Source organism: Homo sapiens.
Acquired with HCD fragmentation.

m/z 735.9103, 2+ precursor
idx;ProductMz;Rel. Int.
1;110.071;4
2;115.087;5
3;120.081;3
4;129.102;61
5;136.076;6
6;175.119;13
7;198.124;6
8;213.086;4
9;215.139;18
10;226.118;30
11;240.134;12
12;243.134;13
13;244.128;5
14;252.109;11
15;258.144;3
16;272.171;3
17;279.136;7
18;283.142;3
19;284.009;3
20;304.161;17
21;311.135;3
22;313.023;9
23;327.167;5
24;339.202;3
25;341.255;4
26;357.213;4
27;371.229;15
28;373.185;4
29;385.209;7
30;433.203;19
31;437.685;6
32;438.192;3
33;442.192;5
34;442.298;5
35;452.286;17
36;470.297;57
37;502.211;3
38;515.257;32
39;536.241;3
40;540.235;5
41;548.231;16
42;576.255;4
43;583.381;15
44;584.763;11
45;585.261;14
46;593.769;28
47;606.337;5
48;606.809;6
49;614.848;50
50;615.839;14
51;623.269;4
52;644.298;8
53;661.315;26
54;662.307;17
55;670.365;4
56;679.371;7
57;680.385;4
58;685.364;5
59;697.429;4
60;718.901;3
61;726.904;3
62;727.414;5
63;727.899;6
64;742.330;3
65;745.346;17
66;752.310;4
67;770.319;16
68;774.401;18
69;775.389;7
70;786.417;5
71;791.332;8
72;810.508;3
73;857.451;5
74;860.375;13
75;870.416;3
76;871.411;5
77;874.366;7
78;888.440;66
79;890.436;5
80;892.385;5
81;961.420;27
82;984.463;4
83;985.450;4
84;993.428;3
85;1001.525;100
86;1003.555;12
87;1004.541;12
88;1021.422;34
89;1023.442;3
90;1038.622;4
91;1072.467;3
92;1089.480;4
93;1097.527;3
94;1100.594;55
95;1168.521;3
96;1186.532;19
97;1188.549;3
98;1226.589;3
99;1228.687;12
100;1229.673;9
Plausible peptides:
- NKKVINLIDEER [90%]
Mods: none
Intensity explained: 37%
Bonds covered: 10 of 11
Source protein: Thioredoxin domain-containing protein 3 (NME8, Q8N427)
Location: 107-118
Organism: Homo sapiens
Measured neutral mass: 1469.806 Da
Order not fixed by the main ion series: N1-K2
Annotation:
y1 175.119
b2-NH3 226.118
y2 304.161
int KVI 341.255
y3 433.203
y4 548.231
y10-NH3^2 606.337
y10^2 614.848
y5 661.315
b6 697.429
y6 774.401
y7-NH3 871.411
y7 888.440
y8 1001.525
b9 1038.622
y9 1100.594
y10 1228.687